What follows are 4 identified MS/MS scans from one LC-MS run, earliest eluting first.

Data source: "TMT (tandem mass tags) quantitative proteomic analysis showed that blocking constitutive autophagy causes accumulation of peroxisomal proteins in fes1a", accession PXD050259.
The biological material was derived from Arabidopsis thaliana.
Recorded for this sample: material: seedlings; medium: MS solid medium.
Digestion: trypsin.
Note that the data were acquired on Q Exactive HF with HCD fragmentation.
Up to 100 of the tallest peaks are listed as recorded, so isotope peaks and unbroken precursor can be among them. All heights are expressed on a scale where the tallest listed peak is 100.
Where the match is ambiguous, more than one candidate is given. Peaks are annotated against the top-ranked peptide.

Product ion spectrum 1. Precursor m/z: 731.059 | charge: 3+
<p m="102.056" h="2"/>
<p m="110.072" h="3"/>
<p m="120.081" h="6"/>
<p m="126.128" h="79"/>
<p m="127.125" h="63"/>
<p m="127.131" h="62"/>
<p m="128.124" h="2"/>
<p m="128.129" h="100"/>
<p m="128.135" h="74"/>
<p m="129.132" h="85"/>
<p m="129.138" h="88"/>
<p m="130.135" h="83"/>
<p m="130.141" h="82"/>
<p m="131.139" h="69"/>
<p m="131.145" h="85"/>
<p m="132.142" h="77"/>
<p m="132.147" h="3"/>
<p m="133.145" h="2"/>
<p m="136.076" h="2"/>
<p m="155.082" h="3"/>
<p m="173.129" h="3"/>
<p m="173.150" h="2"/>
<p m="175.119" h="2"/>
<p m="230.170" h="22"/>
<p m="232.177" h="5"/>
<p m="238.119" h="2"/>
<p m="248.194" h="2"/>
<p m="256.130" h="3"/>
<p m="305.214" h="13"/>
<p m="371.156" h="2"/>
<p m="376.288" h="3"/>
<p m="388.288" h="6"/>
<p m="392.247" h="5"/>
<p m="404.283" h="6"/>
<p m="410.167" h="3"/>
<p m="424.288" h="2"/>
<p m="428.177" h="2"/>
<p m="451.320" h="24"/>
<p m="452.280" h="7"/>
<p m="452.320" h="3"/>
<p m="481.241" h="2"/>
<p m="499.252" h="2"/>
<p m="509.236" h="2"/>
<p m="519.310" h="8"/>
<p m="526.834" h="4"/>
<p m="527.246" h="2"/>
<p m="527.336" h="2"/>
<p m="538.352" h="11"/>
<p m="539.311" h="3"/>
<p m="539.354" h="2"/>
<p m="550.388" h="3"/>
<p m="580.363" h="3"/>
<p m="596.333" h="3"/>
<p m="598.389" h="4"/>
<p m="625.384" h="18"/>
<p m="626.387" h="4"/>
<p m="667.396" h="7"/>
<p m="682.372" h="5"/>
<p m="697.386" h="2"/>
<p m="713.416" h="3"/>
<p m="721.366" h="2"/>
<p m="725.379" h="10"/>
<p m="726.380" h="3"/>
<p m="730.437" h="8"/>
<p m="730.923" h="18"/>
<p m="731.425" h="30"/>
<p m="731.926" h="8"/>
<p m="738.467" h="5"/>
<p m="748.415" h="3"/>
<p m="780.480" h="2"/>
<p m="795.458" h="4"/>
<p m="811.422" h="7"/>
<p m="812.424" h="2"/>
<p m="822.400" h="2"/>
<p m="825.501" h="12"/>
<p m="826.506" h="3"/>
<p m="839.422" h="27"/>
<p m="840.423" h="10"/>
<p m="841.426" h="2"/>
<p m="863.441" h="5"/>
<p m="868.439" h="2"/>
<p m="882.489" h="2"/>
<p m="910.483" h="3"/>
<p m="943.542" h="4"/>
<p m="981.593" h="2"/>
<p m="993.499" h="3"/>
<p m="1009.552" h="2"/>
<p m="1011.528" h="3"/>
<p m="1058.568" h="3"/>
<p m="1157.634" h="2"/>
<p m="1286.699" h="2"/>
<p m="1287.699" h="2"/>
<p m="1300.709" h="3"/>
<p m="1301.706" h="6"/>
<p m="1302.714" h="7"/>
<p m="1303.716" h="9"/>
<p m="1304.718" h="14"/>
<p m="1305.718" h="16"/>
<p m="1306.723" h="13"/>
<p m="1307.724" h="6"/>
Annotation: y1 +K[+304.2071] (451.320) | y2 +S (538.352) | y3 +S (625.384) | y4 +L (738.467) | y5 +S (825.501) | y7 +GV (981.593) | b1 +[+304.2071]-F (452.280) | b2 +S (539.311) | b3 +G (596.333) | b4 +E (725.379) | b5 +N (839.422) | b7 +PG (993.499) | b5-NH3 (822.400) | a1 (424.288) | a4 (697.386) | a5 (811.422) | internal PGT-H2O (238.119) | internal PGT (256.130) | internal PGTN[+0.9840] (371.156) | internal PGTN[+0.9840]G (428.177) | internal PGTN[+0.9840]GV (527.246) | Imm-E (102.056) | Imm-F (120.081) | cleaved tag (305.214) | reporter ion (126.128) | reporter ion (127.125) | reporter ion (127.131) | reporter ion (128.124) | reporter ion (128.129) | reporter ion (128.135) | reporter ion (129.132) | reporter ion (129.138) | reporter ion (130.135) | reporter ion (130.141) | reporter ion (131.139) | reporter ion (131.145) | reporter ion (132.142) | reporter ion (132.147) | reporter ion (133.145) | y1 isotope (452.320) | y2 isotope (539.354) | y3 isotope (626.387) | b4 isotope (726.380) | a5 isotope (812.424) | y5 isotope (826.506) | b5 isotope (840.423) | b5 2nd isotope (841.426)
Proposed peptide: [+304.2071]-FSGENPGTN[+0.9840]GVSLSSK[+304.2071] selected as M+1, probable, 90%
Elemental formula: C82[13C]14H154N20[15N]4O33 | Calculated monoisotopic mass: 2189.1461 Da | Observed mass: 2190.155 Da (M+1 peak)

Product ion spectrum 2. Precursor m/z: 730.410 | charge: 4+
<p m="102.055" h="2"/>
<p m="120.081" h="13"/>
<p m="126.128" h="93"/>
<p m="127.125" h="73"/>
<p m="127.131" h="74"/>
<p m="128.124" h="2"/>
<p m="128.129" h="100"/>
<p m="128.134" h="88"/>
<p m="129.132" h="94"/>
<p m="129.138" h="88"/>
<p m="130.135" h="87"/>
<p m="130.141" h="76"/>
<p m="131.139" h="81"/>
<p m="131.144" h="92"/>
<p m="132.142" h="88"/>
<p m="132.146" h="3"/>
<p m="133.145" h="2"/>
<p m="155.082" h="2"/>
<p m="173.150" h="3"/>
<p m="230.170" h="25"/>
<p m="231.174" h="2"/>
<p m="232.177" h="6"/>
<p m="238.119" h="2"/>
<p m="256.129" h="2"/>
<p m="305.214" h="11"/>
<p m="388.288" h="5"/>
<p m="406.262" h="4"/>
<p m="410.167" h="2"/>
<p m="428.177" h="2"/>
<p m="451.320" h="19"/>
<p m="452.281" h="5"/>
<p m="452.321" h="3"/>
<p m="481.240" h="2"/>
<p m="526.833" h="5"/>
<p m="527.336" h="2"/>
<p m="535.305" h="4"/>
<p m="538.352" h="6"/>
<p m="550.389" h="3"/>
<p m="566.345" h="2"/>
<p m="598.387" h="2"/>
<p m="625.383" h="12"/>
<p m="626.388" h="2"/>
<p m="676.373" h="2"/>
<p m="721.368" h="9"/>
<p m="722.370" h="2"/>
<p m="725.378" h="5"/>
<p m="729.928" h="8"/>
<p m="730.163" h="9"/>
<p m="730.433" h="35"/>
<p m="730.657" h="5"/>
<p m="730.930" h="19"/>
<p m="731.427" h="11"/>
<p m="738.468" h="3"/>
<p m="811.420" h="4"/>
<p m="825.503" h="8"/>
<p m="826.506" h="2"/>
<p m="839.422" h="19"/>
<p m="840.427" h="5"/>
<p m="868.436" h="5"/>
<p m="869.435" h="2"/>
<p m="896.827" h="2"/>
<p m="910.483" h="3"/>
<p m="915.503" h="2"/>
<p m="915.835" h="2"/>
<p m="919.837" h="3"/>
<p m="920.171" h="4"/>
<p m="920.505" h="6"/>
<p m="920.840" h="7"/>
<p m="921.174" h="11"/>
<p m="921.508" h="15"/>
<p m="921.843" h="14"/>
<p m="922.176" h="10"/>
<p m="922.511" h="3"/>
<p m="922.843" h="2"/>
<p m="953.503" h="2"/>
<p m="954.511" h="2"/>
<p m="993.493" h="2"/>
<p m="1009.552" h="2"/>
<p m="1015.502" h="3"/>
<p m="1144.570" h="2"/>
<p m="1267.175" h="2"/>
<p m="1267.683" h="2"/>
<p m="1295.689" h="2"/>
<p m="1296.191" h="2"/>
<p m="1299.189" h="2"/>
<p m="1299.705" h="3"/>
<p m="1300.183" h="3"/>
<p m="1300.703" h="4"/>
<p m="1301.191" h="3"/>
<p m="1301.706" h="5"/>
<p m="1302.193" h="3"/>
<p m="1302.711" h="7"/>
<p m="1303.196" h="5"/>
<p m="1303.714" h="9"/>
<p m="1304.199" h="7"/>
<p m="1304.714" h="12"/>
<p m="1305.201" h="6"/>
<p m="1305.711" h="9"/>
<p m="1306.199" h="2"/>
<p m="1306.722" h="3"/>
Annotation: y1 +K[+304.2071] (451.320) | b1 +[+304.2071]-T (406.262) | b2 +E (535.305) | b4 +GE (721.368) | b5 +F (868.436) | b6 +F (1015.502) | prec^4 (730.163) | Imm-E (102.055) | Imm-F (120.081) | cleaved tag (305.214) | reporter ion (126.128) | reporter ion (127.125) | reporter ion (127.131) | reporter ion (128.124) | reporter ion (128.129) | reporter ion (128.134) | reporter ion (129.132) | reporter ion (129.138) | reporter ion (130.135) | reporter ion (130.141) | reporter ion (131.139) | reporter ion (131.144) | reporter ion (132.142) | reporter ion (132.146) | reporter ion (133.145) | y1 isotope (452.321) | b4 isotope (722.370) | b5 isotope (869.435)
Proposed peptide: [+304.2071]-TEGEFFEAEK[+304.2071]EEK[+304.2071]K[+304.2071] selected as M+1, secure, 99%
Elemental formula: C107[13C]28H213N21[15N]8O40 | Calculated monoisotopic mass: 2916.6227 Da | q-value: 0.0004 | Observed mass: 2917.611 Da (M+1 peak)

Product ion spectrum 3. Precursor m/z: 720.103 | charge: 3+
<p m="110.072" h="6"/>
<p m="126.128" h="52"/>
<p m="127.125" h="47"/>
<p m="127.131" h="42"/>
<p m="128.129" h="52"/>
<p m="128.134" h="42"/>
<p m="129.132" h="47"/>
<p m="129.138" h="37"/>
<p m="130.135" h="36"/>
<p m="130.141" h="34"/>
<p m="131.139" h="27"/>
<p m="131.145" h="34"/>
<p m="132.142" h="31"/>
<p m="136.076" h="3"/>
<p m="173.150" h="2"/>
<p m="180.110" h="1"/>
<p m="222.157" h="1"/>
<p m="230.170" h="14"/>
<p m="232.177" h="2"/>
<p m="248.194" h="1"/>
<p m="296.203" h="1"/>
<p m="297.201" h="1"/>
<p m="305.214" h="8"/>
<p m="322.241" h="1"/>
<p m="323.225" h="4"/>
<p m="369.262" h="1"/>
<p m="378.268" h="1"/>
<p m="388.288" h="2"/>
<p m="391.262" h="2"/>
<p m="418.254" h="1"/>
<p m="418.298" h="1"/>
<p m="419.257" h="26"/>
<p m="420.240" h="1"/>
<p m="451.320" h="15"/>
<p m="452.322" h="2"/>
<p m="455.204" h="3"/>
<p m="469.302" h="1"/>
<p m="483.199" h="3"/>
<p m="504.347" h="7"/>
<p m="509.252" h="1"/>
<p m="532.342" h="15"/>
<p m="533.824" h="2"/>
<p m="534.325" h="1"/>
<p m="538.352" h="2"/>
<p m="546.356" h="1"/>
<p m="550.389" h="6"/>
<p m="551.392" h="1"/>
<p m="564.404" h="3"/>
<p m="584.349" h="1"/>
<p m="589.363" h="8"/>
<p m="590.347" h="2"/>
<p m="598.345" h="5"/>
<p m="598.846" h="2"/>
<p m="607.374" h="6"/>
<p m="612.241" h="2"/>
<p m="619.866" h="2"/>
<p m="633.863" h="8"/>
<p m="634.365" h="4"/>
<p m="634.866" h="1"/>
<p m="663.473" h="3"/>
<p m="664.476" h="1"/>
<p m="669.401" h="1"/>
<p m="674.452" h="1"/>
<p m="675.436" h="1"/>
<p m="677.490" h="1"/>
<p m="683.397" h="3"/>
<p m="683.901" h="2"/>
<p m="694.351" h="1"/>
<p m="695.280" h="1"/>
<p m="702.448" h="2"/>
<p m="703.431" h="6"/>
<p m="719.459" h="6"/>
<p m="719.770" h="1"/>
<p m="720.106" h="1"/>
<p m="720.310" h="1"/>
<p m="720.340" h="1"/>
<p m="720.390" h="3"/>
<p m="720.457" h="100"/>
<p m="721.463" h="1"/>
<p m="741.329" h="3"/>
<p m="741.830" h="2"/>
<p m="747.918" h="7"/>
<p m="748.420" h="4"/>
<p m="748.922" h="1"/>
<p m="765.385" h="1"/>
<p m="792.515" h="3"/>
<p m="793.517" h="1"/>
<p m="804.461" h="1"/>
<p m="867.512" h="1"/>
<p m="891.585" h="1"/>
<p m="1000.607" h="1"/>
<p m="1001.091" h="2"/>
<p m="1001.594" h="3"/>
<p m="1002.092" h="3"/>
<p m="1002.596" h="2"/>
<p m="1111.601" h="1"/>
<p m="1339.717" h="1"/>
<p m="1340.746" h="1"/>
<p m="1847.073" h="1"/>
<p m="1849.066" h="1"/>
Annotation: y1 +K[+304.2071] (451.320) | y2 +V (550.389) | y3 +I (663.473) | y4 +E (792.515) | y5 +V (891.585) | b1^2 +[+304.2071]-K[+304.2071] (369.262) | b3^2 +AE (469.302) | b4^2 +E (533.824) | b5^2 +E (598.345) | b6^2 +A (633.863) | b7^2 +V (683.397) | b8^2 +E (747.918) | b9^2 +I (804.461) | prec^3 (719.770) | cleaved tag (305.214) | reporter ion (126.128) | reporter ion (127.125) | reporter ion (127.131) | reporter ion (128.129) | reporter ion (128.134) | reporter ion (129.132) | reporter ion (129.138) | reporter ion (130.135) | reporter ion (130.141) | reporter ion (131.139) | reporter ion (131.145) | reporter ion (132.142) | y1 isotope (452.322) | b4^2 isotope (534.325) | y2 isotope (551.392) | b5^2 isotope (598.846) | b6^2 isotope (634.365) | b6^2 2nd isotope (634.866) | y3 isotope (664.476) | b7^2 isotope (683.901) | prec^3 isotope (720.106) | b8^2 isotope (748.420) | b8^2 2nd isotope (748.922) | y4 isotope (793.517)
Proposed peptide: [+304.2071]-K[+304.2071]AEEEAVEIVK[+304.2071] selected as M+1, secure, 99%
Elemental formula: C78[13C]21H168N16[15N]6O29 | Calculated monoisotopic mass: 2156.2874 Da | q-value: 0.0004 | Observed mass: 2157.287 Da (M+1 peak)

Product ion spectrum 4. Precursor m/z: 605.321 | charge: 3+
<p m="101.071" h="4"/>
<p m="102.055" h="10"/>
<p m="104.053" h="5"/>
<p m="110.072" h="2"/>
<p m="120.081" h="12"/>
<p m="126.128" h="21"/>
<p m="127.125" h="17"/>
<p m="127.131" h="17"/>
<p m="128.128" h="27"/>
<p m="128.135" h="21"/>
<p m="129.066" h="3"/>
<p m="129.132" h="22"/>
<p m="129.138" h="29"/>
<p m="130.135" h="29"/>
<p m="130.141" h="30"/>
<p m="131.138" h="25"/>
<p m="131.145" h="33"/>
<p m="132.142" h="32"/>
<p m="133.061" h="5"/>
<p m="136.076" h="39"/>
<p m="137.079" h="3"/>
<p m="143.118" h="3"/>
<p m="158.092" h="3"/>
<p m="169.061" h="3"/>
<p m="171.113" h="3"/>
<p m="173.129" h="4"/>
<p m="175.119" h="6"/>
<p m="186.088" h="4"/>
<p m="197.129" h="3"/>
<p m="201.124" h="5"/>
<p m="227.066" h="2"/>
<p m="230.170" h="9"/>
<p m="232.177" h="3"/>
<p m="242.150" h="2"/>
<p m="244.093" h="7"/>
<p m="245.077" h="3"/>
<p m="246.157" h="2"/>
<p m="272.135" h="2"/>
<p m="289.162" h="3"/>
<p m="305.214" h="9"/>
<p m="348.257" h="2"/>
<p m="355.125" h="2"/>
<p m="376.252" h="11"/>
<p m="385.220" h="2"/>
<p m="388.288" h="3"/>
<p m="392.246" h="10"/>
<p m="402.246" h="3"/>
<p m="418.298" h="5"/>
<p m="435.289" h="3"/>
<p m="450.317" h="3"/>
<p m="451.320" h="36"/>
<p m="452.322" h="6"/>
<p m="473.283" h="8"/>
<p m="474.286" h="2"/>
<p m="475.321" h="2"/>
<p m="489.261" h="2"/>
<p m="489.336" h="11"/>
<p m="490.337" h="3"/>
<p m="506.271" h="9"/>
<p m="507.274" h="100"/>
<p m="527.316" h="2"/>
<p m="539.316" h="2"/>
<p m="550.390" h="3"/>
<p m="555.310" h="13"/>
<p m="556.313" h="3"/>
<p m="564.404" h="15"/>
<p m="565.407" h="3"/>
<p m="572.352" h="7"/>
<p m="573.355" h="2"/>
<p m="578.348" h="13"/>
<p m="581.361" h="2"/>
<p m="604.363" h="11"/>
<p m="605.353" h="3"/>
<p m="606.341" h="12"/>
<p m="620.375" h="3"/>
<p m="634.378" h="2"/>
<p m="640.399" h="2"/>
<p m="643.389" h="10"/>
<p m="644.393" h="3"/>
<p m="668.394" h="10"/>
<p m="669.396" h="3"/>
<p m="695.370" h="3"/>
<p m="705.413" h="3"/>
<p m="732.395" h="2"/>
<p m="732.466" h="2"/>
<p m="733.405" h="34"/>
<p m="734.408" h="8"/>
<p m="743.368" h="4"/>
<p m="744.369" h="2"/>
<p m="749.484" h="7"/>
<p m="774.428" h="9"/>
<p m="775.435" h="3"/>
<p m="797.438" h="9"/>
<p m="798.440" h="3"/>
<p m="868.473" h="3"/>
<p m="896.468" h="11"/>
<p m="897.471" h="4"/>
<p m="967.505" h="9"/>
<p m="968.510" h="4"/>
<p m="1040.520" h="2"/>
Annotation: y1 +R (175.119) | y3 +GG (289.162) | y4 +L (402.246) | y5 +A (473.283) | y6 +V (572.352) | y7 +A (643.389) | y8 +M (774.428) | b1 +[+304.2071]-S (392.246) | b2 +Y (555.310) | b3 +L (668.394) | b4 +E (797.438) | b6 +N[+0.9840]Q (1040.520) | y1-NH3 (158.092) | y3-NH3 (272.135) | y4-NH3 (385.220) | a2 (527.316) | a3 (640.399) | internal AVA (242.150) | Imm-Q (101.071) | Imm-E (102.055) | Imm-M (104.053) | Imm-Y (136.076) | cleaved tag (305.214) | reporter ion (126.128) | reporter ion (127.125) | reporter ion (127.131) | reporter ion (128.128) | reporter ion (128.135) | reporter ion (129.132) | reporter ion (129.138) | reporter ion (130.135) | reporter ion (130.141) | reporter ion (131.138) | reporter ion (131.145) | reporter ion (132.142) | Imm-Y isotope (137.079) | y5 isotope (474.286) | b2 isotope (556.313) | y6 isotope (573.355) | y7 isotope (644.393) | b3 isotope (669.396) | y8 isotope (775.435) | b4 isotope (798.440)
Proposed peptide: [+304.2071]-SYLEN[+0.9840]QMAVALGGR, secure, 98%
Elemental formula: C72[13C]7H129N19[15N]2O25S | Calculated monoisotopic mass: 1812.9365 Da | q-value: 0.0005 | Observed mass: 1812.941 Da